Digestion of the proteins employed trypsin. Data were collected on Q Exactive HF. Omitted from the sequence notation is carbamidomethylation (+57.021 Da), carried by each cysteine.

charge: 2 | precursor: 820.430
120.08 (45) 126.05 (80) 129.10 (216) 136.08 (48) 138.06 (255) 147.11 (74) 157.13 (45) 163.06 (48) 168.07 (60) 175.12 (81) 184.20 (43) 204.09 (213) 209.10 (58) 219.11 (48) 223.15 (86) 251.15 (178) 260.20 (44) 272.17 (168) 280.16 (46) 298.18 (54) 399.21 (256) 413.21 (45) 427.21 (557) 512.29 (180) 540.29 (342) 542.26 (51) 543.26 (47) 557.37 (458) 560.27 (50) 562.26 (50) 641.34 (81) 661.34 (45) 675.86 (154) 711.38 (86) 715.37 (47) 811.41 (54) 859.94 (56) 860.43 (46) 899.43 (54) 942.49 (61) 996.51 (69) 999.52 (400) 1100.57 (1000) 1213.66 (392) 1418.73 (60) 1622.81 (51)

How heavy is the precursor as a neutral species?
Applying (m/z − 1.00728) × 2 yields 1638.845 Da.

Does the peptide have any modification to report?
No, none to report.

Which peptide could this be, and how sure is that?
AFAHITGGGLTENVPR
Assignment confidence: firm

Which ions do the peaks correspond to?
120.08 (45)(imm(F)) 126.05 (80)(unassigned) 129.10 (216)(unassigned) 136.08 (48)(unassigned) 138.06 (255)(unassigned) 147.11 (74)(unassigned) 157.13 (45)(unassigned) 163.06 (48)(unassigned) 168.07 (60)(unassigned) 175.12 (81)(y_1) 184.20 (43)(unassigned) 204.09 (213)(unassigned) 209.10 (58)(AH internal) 219.11 (48)(b_2) 223.15 (86)(HI-CO internal) 251.15 (178)(HI internal) 260.20 (44)(unassigned) 272.17 (168)(y_2) 280.16 (46)(unassigned) 298.18 (54)(unassigned) 399.21 (256)(a_4) 413.21 (45)(unassigned) 427.21 (557)(b_4) 512.29 (180)(a_5) 540.29 (342)(b_5) 542.26 (51)(unassigned) 543.26 (47)(unassigned) 557.37 (458)(unassigned) 560.27 (50)(unassigned) 562.26 (50)(unassigned) 641.34 (81)(b_6) 661.34 (45)(unassigned) 675.86 (154)(y_13++) 711.38 (86)(y_14++) 715.37 (47)(y_6) 811.41 (54)(unassigned) 859.94 (56)(unassigned) 860.43 (46)(unassigned) 899.43 (54)(unassigned) 942.49 (61)(y_9) 996.51 (69)(unassigned) 999.52 (400)(y_10) 1100.57 (1000)(y_11) 1213.66 (392)(y_12) 1418.73 (60)(unassigned) 1622.81 (51)(unassigned)

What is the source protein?
Trifunctional purine biosynthetic protein adenosine-3 (A0A7M7G3M4), residues 682 to 697.

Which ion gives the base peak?
For m/z 1100.57, the assignment is y_11: the last 11 residues (TGGGLTENVPR), charge 1+.

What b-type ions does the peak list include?
b2, b4, b5 and b6.